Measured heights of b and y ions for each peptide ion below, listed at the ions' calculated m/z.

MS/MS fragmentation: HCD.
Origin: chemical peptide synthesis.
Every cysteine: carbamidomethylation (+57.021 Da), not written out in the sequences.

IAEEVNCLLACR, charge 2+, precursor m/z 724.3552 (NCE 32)
[906.428,100%] [y7]
[1005.497,49%] [y8]
[406.187,43%] [y3]
[185.128,38%] [b2]
[1134.539,36%] [y9]
[519.271,31%] [y4]
[792.385,31%] [y6]
[1263.582,28%] [y10]
[632.355,22%] [y5]
[335.150,17%] [y2]
[1334.619,17%] [y11]
[314.171,15%] [b3]
[443.214,14%] [b4]
[175.119,12%] [y1]
[542.282,2%] [b5]
[816.356,2%] [b7]
[656.325,1%] [b6]

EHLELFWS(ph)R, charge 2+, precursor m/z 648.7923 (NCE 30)
[267.109,100%] [b2]
[380.193,49%] [b3]
[509.235,18%] [b4]
[1030.476,15%] [y7]
[175.119,12%] [y1]

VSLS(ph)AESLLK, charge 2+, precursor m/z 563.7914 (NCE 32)
[827.391,100%] [y7]
[187.108,71%] [b2]
[660.393,53%] [y6]
[1027.507,50%] [y9]
[460.313,48%] [y4]
[589.356,45%] [y5]
[147.113,42%] [y1]
[260.197,31%] [y2]
[470.741,20%] [y8++]
[514.257,17%] [y9++]
[373.281,10%] [y3]